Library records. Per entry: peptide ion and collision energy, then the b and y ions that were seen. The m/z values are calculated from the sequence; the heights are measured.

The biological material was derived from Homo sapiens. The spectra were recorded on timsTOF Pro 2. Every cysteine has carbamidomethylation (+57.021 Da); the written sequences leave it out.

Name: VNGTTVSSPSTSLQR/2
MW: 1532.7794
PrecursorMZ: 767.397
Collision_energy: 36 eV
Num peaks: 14
372.1878 46 b4
473.2354 41 b5
503.2936 76 y4
572.3038 100 b6
659.3359 15 b7
746.3679 29 b8
788.4261 35 y7
875.4581 82 y8
962.4902 56 y9
1061.5586 49 y10
1118.5323 34 b12
1162.6062 16 y11
1263.6539 19 y12
1320.6754 19 y13

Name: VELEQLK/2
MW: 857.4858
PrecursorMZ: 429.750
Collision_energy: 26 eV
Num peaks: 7
229.1183 26 b2
260.1969 12 y2
388.2554 17 y3
517.2980 19 y4
599.3035 19 b5
630.3821 100 y5
759.4247 53 y6

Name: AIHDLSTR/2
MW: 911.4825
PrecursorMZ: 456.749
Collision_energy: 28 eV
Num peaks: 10
276.1666 9 y2
322.1874 11 b3
363.1987 11 y3
437.2143 13 b4
476.2827 9 y4
550.2984 7 b5
591.3097 100 y5
637.3304 9 b6
728.3686 39 y6
841.4526 10 y7

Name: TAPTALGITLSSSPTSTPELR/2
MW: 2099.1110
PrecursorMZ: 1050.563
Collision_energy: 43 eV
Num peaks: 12
417.2456 47 y3
514.2984 92 y4
555.3137 100 b6
612.3351 79 b7
725.4192 75 b8
900.4785 69 y8
939.5510 75 b10
987.5106 70 y9
1074.5426 48 y10
1161.5746 84 y11
1200.6471 65 b13
1375.7063 58 y13

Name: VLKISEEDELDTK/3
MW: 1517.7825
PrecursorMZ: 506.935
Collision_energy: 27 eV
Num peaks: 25
248.1605 21 y2
341.2547 15 b3
360.6742 25 y6++
363.1874 21 y3
400.2316 18 b7++
425.1954 34 y7++
454.3388 17 b4
457.7451 22 b8++
476.2715 35 y4
522.2664 21 b9++
541.3708 16 b5
589.7748 23 y10++
605.3141 65 y5
636.3219 19 b11++
653.8223 35 y11++
670.4134 27 b6
710.3643 100 y12++
720.3410 53 y6
799.4560 24 b7
849.3836 29 y7
914.4829 15 b8
978.4262 18 y8
1043.5255 18 b9
1065.4583 36 y9
1178.5424 17 y10

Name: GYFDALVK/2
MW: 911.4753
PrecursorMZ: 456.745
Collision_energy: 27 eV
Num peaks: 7
221.0921 26 b2
246.1812 34 y2
359.2653 22 y3
430.3024 47 y4
545.3293 46 y5
692.3978 100 y6
855.4611 30 y7

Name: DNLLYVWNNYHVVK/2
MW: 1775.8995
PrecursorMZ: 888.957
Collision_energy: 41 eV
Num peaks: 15
230.0771 52 b2
343.1612 100 b3
456.2453 62 b4
482.3085 20 y4
619.3086 57 b5
645.3719 37 y5
718.3770 45 b6
759.4148 34 y6
873.4577 32 y7
904.4564 34 b7
1059.5370 32 y8
1158.6055 43 y9
1321.6688 39 y10
1434.7528 40 y11
1630.8013 7 b13

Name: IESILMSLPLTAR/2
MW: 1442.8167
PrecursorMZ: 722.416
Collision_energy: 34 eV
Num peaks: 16
330.1660 51 b3
347.2037 34 y3
443.2500 55 b4
460.2878 25 y4
556.3341 54 b5
557.3406 67 y5
670.4246 23 y6
687.3746 23 b6
757.4567 69 y7
774.4066 12 b7
887.4907 13 b8
888.4971 100 y8
1001.5812 25 y9
1114.6653 30 y10
1201.6973 12 y11
1330.7399 26 y12

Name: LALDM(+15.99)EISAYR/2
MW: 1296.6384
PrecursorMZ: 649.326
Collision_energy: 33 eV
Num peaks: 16
298.2125 20 b3
338.1823 34 y2
409.2194 34 y3
413.2395 18 b4
496.2514 88 y4
560.2748 12 b5
609.3355 17 y5
689.3174 29 b6
738.3781 46 y6
802.4015 27 b7
885.4135 27 y7
889.4335 8 b8
1000.4404 100 y8
1113.5245 33 y9
1123.5339 11 b10
1184.5616 16 y10

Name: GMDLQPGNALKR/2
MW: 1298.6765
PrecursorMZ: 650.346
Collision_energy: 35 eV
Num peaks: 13
303.2139 9 y2
304.0962 27 b3
417.1802 56 b4
487.3351 12 y4
545.2388 16 b5
601.3780 8 y5
642.2916 3 b6
658.3995 13 y6
755.4523 100 y7
813.3560 10 b8
883.5108 29 y8
996.5949 9 y9
1111.6218 11 y10

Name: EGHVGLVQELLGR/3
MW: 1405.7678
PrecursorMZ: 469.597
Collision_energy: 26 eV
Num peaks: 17
232.1404 6 y2
324.1302 38 b3
345.2245 41 y3
358.2085 47 y6++
423.1987 12 b4
458.3085 60 y4
475.2405 56 b9++
480.2201 30 b5
587.3511 62 y5
588.3246 24 b11++
593.3042 80 b6
692.3726 100 b7
715.4097 57 y6
814.4781 14 y7
820.4312 48 b8
949.4738 6 b9
1062.5579 12 b10

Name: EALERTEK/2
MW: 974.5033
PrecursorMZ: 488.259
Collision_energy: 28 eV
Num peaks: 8
314.1711 73 b3
377.2031 62 y3
533.3042 65 y4
662.3468 75 y5
700.3624 50 b6
775.4308 100 y6
829.4050 58 b7
846.4680 62 y7

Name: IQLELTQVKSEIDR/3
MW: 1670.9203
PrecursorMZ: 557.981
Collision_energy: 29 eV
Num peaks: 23
242.1499 14 b2
355.2340 4 b3
374.2034 9 y6++
403.2299 18 y3
484.2766 6 b4
487.7669 15 y8++
532.2725 4 y4
538.2908 20 y9++
594.8328 12 y10++
597.3607 10 b5
619.3046 9 y5
659.3541 34 y11++
698.4083 4 b6
715.8961 100 y12++
747.3995 11 y6
749.4116 7 b13++
779.9254 29 y13++
826.4669 4 b7
846.4680 10 y7
974.5266 9 y8
1075.5742 13 y9
1188.6583 1 y10
1430.7849 8 y12